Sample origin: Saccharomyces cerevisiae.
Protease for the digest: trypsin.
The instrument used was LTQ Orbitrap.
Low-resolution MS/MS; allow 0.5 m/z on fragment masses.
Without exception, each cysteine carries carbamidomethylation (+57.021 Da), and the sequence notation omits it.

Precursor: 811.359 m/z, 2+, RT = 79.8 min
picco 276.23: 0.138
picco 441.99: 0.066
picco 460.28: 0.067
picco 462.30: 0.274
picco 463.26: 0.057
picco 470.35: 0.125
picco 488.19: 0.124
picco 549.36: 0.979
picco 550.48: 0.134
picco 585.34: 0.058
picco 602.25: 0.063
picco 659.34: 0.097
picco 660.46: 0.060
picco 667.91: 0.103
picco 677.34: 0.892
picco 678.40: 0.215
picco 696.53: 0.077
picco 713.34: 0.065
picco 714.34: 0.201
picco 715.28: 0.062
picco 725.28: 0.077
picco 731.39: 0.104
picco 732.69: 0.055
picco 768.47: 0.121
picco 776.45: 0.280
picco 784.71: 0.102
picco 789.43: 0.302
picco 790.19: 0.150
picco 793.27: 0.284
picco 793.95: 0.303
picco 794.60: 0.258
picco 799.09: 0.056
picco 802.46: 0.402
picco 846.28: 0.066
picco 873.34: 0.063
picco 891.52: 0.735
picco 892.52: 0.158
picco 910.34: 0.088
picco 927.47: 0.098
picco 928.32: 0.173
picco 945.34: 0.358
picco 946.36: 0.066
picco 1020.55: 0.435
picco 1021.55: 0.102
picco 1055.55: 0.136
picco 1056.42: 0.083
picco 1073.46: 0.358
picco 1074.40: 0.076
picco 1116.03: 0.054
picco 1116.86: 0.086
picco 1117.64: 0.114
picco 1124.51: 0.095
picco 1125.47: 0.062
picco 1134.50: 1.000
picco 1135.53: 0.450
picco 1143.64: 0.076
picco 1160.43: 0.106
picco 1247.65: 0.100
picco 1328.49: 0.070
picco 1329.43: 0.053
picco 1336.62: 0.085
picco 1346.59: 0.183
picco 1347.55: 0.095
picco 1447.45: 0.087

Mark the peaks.
| m/z | ion |
|---|---|
| 276.23 | y2 |
| 462.30 | y3 |
| 549.36 | y4 |
| 677.34 | y5 |
| 776.45 | y6 |
| 891.52 | y7 |
| 1020.55 | y8 |
| 1134.50 | y9 |
| 1247.65 | y10 |
| 667.91 | y11^2 |
| 725.28 | y12^2 |
| 488.19 | b5 |
| 602.25 | b6 |
| 731.39 | b7 |
| 846.28 | b8 |
| 945.34 | b9 |
| 1073.46 | b10 |
| 1160.43 | b11 |
| 1346.59 | b12 |
| 659.34 | y5-H2O |
| 873.34 | y7-H2O |
| 470.35 | b5-H2O |
| 585.34 | b6-NH3 |
| 713.34 | b7-H2O |
| 714.34 | b7-NH3 |
| 927.47 | b9-H2O |
| 928.32 | b9-NH3 |
| 1055.55 | b10-H2O |
| 1328.49 | b12-H2O |
| 460.28 | a5 |
| 802.46 | prec-H2O^2 |
| 463.26 | y3 iso1 |
| 550.48 | y4 iso1 |
| 678.40 | y5 iso1 |
| 715.28 | b7-NH3 iso1 |
| 892.52 | y7 iso1 |
| 946.36 | b9 iso1 |
| 1021.55 | y8 iso1 |
| 1074.40 | b10 iso1 |
| 1135.53 | y9 iso1 |
| 1329.43 | b12-H2O iso1 |
| 1347.55 | b12 iso1 |

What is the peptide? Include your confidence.
GDDSINEDVQSWTR
Certainty: firm, 99%
Also possible: none